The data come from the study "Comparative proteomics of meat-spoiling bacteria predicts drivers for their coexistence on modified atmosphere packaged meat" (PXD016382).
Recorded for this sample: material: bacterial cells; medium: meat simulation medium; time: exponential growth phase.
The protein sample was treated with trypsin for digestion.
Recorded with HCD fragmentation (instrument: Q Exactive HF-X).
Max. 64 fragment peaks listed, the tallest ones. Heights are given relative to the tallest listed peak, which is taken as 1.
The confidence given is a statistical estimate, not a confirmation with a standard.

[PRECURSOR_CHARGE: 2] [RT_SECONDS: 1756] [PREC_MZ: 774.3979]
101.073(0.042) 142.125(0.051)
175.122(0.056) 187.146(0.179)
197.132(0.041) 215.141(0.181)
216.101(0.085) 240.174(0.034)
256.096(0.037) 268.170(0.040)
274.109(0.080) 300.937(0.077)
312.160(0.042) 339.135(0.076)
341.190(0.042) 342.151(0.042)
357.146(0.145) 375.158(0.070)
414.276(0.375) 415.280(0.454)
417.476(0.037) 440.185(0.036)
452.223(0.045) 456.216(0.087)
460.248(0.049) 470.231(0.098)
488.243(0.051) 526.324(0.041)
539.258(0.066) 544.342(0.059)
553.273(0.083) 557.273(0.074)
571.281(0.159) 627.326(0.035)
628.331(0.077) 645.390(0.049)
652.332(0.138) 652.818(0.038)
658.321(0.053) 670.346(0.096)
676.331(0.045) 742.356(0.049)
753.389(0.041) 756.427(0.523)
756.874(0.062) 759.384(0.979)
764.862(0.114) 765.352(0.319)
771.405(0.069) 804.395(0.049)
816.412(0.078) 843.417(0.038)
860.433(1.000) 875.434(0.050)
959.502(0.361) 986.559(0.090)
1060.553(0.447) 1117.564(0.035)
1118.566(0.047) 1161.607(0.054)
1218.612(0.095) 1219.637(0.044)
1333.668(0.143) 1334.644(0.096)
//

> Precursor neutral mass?
The m/z less the proton mass (1.00728), all multiplied by 2, is 1546.781 Da.

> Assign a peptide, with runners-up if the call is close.
LTDGTTVTPNNTASR
Estimated confidence: 0.99

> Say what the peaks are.
y8 860.43
y7 759.38
y10 1060.55
y9 959.50
b2 215.14
a2 187.15
b6-H2O 571.28
y13 1333.67
b5-H2O 470.23
b7-H2O 670.35
y12 1218.61
internal NT 216.10
internal TDG 274.11
internal TDGT 375.16
b8-H2O 771.41
y1 175.12
y11 1161.61
y13-H2O 2+ 658.32
b5 488.24
a5 460.25
y7-NH3 742.36
b3-H2O 312.16
b2-H2O 197.13
y8-NH3 843.42
internal TDG-H2O 256.10

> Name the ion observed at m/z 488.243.
The peak at m/z 488.243 is the ion b5, which here means the first 5 residues (LTDGT), charge 1+.

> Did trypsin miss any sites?
Zero.

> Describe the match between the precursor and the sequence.
Taking 774.3866 as the calculated m/z, the error equals +14.5 ppm.